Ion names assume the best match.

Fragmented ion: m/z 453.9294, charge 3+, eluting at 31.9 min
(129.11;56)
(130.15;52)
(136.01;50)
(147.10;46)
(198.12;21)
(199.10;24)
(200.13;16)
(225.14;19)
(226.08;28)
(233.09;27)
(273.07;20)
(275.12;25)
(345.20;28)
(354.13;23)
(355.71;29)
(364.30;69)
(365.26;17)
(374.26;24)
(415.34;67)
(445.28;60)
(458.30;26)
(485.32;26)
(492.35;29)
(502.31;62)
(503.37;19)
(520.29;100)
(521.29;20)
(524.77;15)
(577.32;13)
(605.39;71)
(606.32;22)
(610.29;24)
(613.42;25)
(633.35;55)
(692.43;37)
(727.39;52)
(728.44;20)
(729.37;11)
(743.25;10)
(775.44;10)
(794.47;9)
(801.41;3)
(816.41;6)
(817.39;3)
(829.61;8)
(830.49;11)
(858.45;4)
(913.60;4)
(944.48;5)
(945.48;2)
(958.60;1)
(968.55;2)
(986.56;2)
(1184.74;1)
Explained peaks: a_1 or y_1-H2O at 129.11, immonium Y at 136.01, y_1 at 147.10, y_3 at 275.12, y_7++ at 364.30, y_4 at 374.26, y_5 at 502.31, y_5 M+1 at 503.37, b_4 at 520.29, b_4 M+1 at 521.29, a_5 at 605.39, b_5 at 633.35, y_7 at 727.39, y_7 M+1 at 728.44, b_7 at 858.45, b_8-H2O at 968.55, b_8 at 986.56
Leading candidate: RLYSLPQQVGAK
Certainty: 99%
Chemical formula: C61H102N18O17
Monoisotopic mass: 1358.7670 Da
Mass error: -0.5 ppm
Intensity explained: 48%
Bond coverage: 6 of 11
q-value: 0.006
Residues whose order the peaks leave open: R1-S4, P6-Q7, G10-A11

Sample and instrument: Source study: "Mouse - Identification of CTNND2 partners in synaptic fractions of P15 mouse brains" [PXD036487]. Organism of origin: Mus musculus. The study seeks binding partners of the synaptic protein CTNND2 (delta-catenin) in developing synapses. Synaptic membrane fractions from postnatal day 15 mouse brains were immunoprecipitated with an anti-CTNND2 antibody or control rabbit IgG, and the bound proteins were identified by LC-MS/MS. Conditions of this sample: strain: Swiss; material: brain synaptic membrane fraction; time: postnatal day 15. Digestion: trypsin. The fragmentation method was HCD, and the measurements were made on Orbitrap Fusion. MS2 resolution: low (0.5 m/z tolerance).